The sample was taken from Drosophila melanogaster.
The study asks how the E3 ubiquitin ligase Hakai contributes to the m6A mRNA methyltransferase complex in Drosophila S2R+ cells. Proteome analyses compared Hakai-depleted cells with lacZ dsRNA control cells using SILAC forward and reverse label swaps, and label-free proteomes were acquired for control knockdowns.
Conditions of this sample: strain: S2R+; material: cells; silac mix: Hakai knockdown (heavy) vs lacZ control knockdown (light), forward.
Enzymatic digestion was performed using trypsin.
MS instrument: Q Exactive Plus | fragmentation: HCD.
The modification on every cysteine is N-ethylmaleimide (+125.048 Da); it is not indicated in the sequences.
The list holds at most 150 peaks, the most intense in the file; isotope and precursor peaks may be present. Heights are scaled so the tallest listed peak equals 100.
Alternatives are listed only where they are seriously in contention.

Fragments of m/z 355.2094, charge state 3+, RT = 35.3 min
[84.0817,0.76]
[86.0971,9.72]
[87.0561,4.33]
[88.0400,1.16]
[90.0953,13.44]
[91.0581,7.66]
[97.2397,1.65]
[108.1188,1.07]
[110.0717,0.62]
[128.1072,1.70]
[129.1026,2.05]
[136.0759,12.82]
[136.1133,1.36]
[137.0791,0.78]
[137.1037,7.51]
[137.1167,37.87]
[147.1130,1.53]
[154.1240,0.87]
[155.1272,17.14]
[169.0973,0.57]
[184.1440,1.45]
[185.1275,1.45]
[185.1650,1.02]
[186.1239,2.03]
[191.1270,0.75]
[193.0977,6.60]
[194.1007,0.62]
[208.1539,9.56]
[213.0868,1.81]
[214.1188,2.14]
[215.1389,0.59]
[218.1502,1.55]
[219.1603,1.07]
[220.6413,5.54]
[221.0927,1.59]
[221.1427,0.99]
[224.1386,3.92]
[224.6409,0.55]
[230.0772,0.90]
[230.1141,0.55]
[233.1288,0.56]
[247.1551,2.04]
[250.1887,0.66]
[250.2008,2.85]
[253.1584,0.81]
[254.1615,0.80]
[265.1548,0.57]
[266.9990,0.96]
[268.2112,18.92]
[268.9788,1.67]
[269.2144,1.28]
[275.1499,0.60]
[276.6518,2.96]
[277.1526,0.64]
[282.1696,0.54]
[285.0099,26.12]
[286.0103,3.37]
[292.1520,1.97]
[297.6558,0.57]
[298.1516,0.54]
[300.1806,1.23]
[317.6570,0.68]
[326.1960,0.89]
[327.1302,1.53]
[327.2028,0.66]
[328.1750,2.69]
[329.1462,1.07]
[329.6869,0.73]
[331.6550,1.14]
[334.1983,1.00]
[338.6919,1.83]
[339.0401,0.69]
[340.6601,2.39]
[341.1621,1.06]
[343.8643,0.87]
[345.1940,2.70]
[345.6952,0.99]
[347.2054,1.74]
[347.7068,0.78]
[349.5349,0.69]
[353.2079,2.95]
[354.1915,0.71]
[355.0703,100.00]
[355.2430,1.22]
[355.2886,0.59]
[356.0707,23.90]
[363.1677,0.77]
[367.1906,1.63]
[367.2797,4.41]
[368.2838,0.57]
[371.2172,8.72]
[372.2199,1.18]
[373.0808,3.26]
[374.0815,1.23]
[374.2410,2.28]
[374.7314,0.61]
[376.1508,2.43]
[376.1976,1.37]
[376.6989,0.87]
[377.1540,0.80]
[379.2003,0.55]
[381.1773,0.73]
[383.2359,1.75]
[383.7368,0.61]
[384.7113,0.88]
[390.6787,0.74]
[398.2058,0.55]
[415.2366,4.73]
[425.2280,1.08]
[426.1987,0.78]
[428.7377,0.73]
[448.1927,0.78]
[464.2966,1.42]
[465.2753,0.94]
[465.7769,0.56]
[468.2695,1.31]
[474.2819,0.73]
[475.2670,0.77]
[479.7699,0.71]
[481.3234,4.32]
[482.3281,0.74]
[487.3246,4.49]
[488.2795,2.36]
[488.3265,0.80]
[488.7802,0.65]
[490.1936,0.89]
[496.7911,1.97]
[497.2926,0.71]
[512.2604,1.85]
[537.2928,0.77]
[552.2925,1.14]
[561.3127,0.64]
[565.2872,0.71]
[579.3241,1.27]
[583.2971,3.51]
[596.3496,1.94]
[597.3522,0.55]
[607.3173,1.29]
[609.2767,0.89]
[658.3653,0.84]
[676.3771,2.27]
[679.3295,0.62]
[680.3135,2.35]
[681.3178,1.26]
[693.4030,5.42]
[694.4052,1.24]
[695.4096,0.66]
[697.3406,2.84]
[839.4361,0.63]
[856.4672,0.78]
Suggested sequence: AK(+8.01)YPDNVLK(+8.01) (0.99)
Chemical formula: C36[13C]12H78N8[15N]4O14; Theoretical neutral mass: 1062.6044 Da; Error: +1.8 ppm; Matched intensity: 40%; Backbone bonds with an ion: 8 of 8; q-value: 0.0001; Precursor neutral mass: 1062.606 Da
Peak assignments: imm L/I 86.10; imm N 87.06; imm D 88.04; imm Y 136.08; imm Y iso1 137.08; y1-H2O+ 137.12; y1+ 155.13; y3++ 184.14; b2-NH3+ 191.13; b2+ 208.15; y2-H2O+ 250.20; y2+ 268.21; y2+ iso1 269.21; b5++ 292.15; internal-PDN 327.13; internal-NVL 327.20; internal-DNV 329.15; y6-NH3++ 338.69; b6-NH3++ 340.66; b6-NH3++ iso1 341.16; y6++ 347.21; y6++ iso1 347.71; precursor-NH3+++ 349.53; b3-H2O+ 353.21; y3+ 367.28; y3+ iso1 368.28; b3+ 371.22; b3+ iso1 372.22; internal-YPD 376.15; internal-YPD iso1 377.15; internal-PDNV 426.20; y7++ 428.74; y4-NH3+ 464.30; b4+ 468.27; y4+ 481.32; y4+ iso1 482.33; y8-NH3++ 488.28; y8-NH3++ iso1 488.78; internal-YPDN 490.19; y8++ 496.79; y8++ iso1 497.29; internal-K(+8.01)YPD 512.26; b5-H2O+ 565.29; y5-NH3+ 579.32; b5+ 583.30; y5+ 596.35; y5+ iso1 597.35; y6-NH3+ 676.38; b6-H2O+ 679.33; b6-NH3+ 680.31; b6-NH3+ iso1 681.32; y6+ 693.40; y6+ iso1 694.41; y6+ iso2 695.41; b6+ 697.34; y7-NH3+ 839.44; y7+ 856.47